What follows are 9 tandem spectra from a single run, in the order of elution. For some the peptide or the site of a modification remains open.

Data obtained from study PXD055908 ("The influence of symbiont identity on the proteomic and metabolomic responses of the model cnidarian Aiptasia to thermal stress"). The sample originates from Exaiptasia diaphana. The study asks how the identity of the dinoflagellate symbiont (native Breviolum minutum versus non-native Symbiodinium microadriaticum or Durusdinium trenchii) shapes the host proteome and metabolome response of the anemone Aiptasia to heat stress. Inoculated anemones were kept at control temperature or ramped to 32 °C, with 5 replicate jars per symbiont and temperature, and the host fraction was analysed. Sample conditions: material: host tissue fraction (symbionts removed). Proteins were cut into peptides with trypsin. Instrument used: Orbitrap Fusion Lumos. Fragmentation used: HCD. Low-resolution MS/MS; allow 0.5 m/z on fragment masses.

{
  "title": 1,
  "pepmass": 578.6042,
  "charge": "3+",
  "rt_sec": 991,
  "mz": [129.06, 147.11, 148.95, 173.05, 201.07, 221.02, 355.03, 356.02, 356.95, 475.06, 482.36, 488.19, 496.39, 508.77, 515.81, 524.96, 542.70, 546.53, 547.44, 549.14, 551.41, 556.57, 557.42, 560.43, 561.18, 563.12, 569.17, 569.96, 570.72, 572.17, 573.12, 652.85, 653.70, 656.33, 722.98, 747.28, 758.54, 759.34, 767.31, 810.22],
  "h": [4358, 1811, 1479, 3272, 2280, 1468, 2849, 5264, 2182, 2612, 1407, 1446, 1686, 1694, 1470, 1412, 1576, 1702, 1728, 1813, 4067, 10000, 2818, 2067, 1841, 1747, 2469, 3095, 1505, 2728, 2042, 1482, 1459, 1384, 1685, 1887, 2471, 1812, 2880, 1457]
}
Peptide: AEDNGQQSDQDKLSAK, 90%
Monoisotopic mass: 1732.7864 Da
Protein match: Amine oxidase (A0A913XCM1)
Taxon: Exaiptasia diaphana
Matched peaks: y1 at 147.11, y5 at 546.53, y9++ at 496.39, y10++ at 560.43, y12++ at 652.85, y14++ at 767.31, b2 at 201.07, y1-H2O at 129.06, y10-H2O++ at 551.41, a2 at 173.05

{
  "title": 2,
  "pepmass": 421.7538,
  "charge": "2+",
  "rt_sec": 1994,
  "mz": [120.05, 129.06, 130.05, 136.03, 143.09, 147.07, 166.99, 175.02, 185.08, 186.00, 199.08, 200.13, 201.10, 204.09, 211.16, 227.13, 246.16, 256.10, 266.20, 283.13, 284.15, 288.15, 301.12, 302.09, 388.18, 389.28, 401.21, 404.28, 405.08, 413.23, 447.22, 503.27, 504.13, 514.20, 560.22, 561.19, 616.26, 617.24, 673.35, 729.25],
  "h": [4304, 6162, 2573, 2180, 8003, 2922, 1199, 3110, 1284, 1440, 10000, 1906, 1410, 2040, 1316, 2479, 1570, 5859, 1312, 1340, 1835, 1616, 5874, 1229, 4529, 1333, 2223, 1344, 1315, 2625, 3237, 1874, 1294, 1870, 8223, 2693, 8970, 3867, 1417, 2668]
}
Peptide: IILDSPGK, 99%
Monoisotopic mass: 841.4909 Da
Matched peaks: y1 at 147.07, y2 at 204.09, y3 at 301.12, y4 at 388.18, y5 at 503.27, y6 at 616.26, y7 at 729.25, b2 at 227.13, y1-H2O at 129.06, y3-H2O at 283.13, y3-NH3 at 284.15, a2 at 199.08, y4 13C at 389.28, y6 13C at 617.24

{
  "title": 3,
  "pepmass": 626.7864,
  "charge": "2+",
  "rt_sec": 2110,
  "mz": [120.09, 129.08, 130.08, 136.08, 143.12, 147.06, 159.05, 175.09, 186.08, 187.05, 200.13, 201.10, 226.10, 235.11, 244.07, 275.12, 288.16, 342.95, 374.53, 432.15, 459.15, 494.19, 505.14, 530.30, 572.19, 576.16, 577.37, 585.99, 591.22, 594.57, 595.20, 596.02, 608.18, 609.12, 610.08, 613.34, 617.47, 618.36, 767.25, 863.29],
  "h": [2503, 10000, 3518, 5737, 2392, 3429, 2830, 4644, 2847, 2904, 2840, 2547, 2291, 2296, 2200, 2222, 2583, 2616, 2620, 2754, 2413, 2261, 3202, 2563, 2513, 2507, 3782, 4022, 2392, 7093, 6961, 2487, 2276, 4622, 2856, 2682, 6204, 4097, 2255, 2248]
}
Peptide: [Gln->pyro-Glu]-QYDDAM[Oxidation]NKLR, 85%
Monoisotopic mass: 1251.5554 Da
Protein match: Uncharacterized protein (A0A913XQA7)
Taxon: Exaiptasia diaphana
Matched peaks: y1 at 175.09, y2 at 288.16, y4 at 530.30, y7 at 863.29, y7++ at 432.15, b2 at 275.12, b4 at 505.14, b5 at 576.16, p-H2O++ at 617.47, immonium Y at 136.08

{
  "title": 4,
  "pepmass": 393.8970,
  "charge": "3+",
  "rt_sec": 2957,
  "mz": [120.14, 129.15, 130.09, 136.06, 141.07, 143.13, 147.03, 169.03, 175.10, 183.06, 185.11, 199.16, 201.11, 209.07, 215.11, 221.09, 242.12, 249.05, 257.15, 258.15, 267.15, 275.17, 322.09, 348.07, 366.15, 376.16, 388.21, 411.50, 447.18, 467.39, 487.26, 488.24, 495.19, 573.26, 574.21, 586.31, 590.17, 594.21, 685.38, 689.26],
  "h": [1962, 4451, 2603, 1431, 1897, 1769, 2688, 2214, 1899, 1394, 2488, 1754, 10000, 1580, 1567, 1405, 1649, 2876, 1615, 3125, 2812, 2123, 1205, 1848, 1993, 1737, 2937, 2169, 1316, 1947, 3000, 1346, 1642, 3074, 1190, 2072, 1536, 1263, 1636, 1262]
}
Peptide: DLEHVVVLQK, 99%
Monoisotopic mass: 1178.6659 Da
Protein match: Spectrin alpha chain (A0A913XIN2)
Taxon: Exaiptasia diaphana
Matched peaks: y1 at 147.03, y2 at 275.17, y3 at 388.21, y4 at 487.26, y5 at 586.31, y6 at 685.38, b4 at 495.19, b5 at 594.21, y2-H2O at 257.15, a2 at 201.11, y4 13C at 488.24

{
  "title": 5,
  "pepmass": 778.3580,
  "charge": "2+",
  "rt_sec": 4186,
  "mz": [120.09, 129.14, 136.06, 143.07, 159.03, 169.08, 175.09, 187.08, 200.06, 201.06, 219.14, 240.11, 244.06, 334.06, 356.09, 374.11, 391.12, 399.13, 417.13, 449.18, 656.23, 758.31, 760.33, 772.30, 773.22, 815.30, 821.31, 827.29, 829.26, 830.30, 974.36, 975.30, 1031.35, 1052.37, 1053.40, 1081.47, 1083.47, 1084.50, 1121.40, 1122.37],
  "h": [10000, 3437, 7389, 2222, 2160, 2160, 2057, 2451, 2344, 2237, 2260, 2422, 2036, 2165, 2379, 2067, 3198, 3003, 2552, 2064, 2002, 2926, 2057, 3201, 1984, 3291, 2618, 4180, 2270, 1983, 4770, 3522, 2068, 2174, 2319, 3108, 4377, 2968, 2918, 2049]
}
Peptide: EGFTFFTNYSSQK, 95%
Monoisotopic mass: 1554.6991 Da
Protein match: Pyridoxine-5'-phosphate oxidase (A0A913WPT5)
Taxon: Exaiptasia diaphana
Matched peaks: y4 at 449.18, y7 at 827.29, y8 at 974.36, y9 at 1121.40, b2 at 187.08, b3 at 334.06, y1-H2O at 129.14, b2-H2O at 169.08, b4-H2O at 417.13, a2 at 159.03, immonium F at 120.09, immonium Y at 136.06, y8 13C at 975.30, y9 13C at 1122.37

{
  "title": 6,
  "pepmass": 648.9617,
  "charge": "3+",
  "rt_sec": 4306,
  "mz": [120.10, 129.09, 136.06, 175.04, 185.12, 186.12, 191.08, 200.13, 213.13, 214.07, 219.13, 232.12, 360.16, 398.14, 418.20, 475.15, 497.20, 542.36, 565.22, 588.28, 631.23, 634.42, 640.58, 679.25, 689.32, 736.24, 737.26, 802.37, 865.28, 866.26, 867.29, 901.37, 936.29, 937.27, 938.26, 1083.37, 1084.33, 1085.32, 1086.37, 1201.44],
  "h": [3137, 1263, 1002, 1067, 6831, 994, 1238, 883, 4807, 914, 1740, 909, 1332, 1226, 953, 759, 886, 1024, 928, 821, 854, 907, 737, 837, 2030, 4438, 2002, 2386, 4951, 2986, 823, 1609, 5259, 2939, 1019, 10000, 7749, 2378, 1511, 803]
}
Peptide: QEDTC[Carbamidomethyl]DSTFVSISSVNR, 30%
Matched peaks: y1 at 175.04, y4 at 475.15, b5 at 634.42, y13++ or b13++ at 736.24, immonium F at 120.10

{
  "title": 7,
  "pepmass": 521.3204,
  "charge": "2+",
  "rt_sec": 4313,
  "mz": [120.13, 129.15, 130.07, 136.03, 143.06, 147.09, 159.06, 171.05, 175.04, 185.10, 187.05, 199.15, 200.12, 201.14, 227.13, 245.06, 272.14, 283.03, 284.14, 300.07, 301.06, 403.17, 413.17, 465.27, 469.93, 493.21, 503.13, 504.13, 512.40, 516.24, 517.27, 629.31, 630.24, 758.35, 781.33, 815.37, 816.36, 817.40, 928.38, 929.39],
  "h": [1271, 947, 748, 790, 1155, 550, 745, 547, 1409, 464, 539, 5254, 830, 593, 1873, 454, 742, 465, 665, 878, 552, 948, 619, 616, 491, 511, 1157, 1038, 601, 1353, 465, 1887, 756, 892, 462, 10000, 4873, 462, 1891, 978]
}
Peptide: LLGELLLDR, 98%
Monoisotopic mass: 1040.6230 Da
Protein match: Uncharacterized protein (A0A913XH38)
Taxon: Exaiptasia diaphana
Matched peaks: y1 at 175.04, y3 at 403.17, y4 at 516.24, y5 at 629.31, y6 at 758.35, y7 at 815.37, y8 at 928.38, b2 at 227.13, b3 at 284.14, b4 at 413.17, y2-H2O at 272.14, a2 at 199.15, p-H2O++ at 512.40, y4 13C at 517.27, y5 13C at 630.24, y7 13C at 816.36, y8 13C at 929.39

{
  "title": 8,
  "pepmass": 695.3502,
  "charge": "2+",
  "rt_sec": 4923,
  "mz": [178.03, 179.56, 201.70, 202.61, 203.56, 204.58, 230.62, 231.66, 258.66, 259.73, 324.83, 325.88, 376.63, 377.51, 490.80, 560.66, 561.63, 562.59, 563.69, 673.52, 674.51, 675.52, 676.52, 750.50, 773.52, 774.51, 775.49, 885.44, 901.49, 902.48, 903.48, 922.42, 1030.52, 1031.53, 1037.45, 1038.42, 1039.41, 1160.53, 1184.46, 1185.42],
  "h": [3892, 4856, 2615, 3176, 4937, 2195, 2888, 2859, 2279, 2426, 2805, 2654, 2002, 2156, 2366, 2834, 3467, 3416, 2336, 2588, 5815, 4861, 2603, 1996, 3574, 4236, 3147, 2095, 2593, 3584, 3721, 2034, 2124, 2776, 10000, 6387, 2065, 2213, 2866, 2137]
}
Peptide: DFPELIADIDNK, 45%
Matched peaks: y9 at 1030.52, b8 or y8 at 901.49

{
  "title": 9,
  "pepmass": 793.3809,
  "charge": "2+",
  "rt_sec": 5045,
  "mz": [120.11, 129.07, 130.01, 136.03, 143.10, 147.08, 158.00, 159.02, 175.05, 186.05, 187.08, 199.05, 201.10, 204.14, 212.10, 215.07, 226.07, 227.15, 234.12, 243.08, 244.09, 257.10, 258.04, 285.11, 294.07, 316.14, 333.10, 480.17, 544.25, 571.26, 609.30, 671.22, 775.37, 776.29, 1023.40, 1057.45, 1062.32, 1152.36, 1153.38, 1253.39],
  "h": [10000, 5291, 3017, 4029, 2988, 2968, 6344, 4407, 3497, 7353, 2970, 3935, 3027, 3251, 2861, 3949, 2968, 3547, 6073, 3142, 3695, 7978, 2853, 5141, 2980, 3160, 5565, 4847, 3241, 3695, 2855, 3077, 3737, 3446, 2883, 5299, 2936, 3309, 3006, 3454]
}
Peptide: no reliable match